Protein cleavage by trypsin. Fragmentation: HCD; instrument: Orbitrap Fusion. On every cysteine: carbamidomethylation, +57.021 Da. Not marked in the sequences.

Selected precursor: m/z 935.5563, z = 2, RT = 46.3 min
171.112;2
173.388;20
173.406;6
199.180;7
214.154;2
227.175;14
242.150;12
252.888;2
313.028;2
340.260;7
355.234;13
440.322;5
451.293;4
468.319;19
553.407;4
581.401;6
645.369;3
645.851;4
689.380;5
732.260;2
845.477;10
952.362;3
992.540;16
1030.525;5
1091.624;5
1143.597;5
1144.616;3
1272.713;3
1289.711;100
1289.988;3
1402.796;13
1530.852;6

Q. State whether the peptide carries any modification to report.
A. No, none to report.

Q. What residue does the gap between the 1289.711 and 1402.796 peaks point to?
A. With a residue mass of 113.084, leucine or isoleucine (L/I) matches the gap of 113.085.

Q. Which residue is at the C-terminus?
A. It is lysine (K).

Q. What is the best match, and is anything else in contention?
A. LLIQLPTVFGVTAEQIK
Confidence: almost certain, 99%

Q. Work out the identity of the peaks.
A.
mz,ion
199.180,a2
214.154,internal IQ-28
227.175,b2
242.150,internal IQ
340.260,b3
355.234,internal LIQ
440.322,a4
451.293,b4-17
468.319,b4
553.407,a5
581.401,b5
689.380,y6
845.477,y8
992.540,y9
1289.711,y12
1402.796,y13
1530.852,y14